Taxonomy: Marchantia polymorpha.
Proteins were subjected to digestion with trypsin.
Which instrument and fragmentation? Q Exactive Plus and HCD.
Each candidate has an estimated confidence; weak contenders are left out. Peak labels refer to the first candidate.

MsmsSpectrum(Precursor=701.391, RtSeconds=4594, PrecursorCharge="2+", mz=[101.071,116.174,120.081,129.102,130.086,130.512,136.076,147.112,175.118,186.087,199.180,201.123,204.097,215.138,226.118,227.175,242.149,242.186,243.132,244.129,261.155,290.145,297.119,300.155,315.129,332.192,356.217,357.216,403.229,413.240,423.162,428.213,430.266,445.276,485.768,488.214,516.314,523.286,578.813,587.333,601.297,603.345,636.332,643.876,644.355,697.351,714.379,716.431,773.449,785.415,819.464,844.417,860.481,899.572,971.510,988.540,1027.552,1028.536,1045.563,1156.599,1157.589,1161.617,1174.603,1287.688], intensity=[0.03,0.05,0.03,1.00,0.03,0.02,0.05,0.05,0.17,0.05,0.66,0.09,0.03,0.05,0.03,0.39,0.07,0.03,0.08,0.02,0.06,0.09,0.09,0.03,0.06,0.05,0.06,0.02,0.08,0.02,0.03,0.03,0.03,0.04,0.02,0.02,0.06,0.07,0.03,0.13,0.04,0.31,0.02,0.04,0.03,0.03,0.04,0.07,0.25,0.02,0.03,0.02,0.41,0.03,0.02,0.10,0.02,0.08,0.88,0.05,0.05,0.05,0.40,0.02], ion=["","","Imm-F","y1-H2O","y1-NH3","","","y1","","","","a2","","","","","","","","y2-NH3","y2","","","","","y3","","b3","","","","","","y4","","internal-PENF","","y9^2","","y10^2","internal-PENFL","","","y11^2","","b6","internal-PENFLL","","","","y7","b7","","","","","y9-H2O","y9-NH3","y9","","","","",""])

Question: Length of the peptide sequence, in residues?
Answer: 12 residues in total.

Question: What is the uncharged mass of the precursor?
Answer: (m/z − 1.00728) × 2 = 1400.767 Da.

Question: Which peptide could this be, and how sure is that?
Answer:
#1 DLKPENFLLANK 99%
Another precursor seems to contribute: LLEGQSGISLIDR, 2+, precursor 700.89. Ions: y1 175.118, b2 227.175, y2 290.145, b3 356.217, y3 403.229, b4 413.240, y4 516.314, y5 603.345, y6 716.431, y7 773.449, y8 860.481, y9 988.540, y11 1174.603, y12 1287.688